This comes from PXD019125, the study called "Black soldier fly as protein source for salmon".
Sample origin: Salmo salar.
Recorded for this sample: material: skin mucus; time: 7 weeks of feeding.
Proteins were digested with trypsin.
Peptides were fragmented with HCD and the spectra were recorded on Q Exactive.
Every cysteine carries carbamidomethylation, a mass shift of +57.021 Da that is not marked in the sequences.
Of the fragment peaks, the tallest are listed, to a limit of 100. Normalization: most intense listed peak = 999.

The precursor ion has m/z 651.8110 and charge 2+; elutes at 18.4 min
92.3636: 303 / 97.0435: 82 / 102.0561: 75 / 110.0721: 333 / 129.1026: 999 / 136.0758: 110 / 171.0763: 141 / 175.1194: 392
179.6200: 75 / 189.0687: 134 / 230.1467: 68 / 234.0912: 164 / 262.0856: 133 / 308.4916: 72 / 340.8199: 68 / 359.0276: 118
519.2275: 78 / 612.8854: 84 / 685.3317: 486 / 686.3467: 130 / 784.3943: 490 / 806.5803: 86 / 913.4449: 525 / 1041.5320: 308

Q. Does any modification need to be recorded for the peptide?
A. The answer is no.

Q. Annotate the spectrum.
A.
y1+ +R 175.1194
y5+ 685.3317
y6+ +V 784.3943
y7+ +E 913.4449
y8+ +K 1041.5320
b2+ +CT 262.0856
b4+ +KE 519.2275
a2+ 234.0912
imm(E) 102.0561
imm(Y) 136.0758

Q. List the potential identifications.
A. CTKEVYFAER
Est. probability: 0.99
Runners-up: none

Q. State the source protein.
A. Cysteine-rich protein 1 (CRIP1, C0H7Q9), residues 58 to 67.

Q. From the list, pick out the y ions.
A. y1, y5, y6, y7 and y8.

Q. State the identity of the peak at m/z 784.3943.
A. At m/z 784.3943 the ion is y6+, which denotes the last 6 residues (VYFAER), charge 1+.